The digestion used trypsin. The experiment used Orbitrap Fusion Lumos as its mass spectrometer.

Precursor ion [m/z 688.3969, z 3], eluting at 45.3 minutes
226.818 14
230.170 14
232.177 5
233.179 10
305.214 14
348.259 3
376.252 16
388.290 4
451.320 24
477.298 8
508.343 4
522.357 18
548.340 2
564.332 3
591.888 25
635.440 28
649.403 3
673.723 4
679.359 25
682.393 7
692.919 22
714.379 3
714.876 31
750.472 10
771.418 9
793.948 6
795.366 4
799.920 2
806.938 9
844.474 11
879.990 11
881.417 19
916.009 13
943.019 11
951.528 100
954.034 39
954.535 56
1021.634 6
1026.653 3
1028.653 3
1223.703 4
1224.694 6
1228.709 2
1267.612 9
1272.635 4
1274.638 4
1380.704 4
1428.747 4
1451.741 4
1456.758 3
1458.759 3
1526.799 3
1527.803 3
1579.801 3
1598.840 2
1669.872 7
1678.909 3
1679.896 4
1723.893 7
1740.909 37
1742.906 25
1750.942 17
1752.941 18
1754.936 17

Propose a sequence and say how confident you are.
(+304.21)-ATSDSDK(+304.21)DLAK(+304.21) (firm)

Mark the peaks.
{"305.21": "whole tag", "348.26": "a1", "376.25": "b1", "451.32": "y1", "477.30": "b2", "522.36": "y2", "564.33": "b3", "591.89": "y5 2+", "635.44": "y3", "649.40": "y6 2+", "679.36": "b4", "682.39": "precursor-H2O 3+", "692.92": "y7 2+", "714.88": "b8 2+", "750.47": "y4", "771.42": "b9 2+", "793.95": "y9 2+", "806.94": "b10 2+", "844.47": "y10 2+", "881.42": "b6", "1428.75": "b8"}